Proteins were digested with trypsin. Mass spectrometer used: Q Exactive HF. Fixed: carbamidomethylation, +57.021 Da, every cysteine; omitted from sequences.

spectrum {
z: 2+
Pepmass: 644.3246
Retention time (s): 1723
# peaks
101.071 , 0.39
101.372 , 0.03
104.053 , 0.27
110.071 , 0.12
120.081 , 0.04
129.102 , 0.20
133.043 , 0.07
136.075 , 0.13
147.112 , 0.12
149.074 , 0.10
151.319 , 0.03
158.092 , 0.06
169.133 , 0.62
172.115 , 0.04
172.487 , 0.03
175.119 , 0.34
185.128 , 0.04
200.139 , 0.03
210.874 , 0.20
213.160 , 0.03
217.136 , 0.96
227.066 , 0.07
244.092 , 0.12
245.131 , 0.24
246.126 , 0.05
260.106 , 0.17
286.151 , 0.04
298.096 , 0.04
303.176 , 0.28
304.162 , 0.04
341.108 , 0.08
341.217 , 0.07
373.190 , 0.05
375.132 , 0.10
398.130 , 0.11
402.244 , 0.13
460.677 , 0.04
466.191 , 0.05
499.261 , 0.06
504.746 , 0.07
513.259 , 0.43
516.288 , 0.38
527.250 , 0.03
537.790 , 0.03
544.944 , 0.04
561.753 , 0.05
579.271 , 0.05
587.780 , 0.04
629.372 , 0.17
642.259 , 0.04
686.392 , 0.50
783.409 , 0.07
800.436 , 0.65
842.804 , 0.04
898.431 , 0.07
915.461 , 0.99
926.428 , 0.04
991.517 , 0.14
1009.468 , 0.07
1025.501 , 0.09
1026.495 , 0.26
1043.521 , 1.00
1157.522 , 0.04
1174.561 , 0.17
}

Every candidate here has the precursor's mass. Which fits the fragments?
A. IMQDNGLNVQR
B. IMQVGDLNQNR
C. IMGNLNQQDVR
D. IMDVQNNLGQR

Choose A, IMQDNGLNVQR. Count the b and y ions that match: 13 for A, 7 for B, 5 for C and 6 for D.

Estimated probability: 99%
Annotation:
175.12,y1
303.18,y2
402.24,y3
516.29,y4
629.37,y5
686.39,y6
800.44,y7
915.46,y8
1043.52,y9
1174.56,y10
587.78,y10++
245.13,b2
373.19,b3
158.09,y1-NH3
286.15,y2-NH3
499.26,y4-NH3
783.41,y7-NH3
898.43,y8-NH3
1025.50,y9-H2O
1026.50,y9-NH3
513.26,y9-H2O++
579.27,y10-NH3++
642.26,b6-NH3
217.14,a2
244.09,internal QD
260.11,internal MQ
375.13,internal MQD
101.07,immonium Q
104.05,immonium M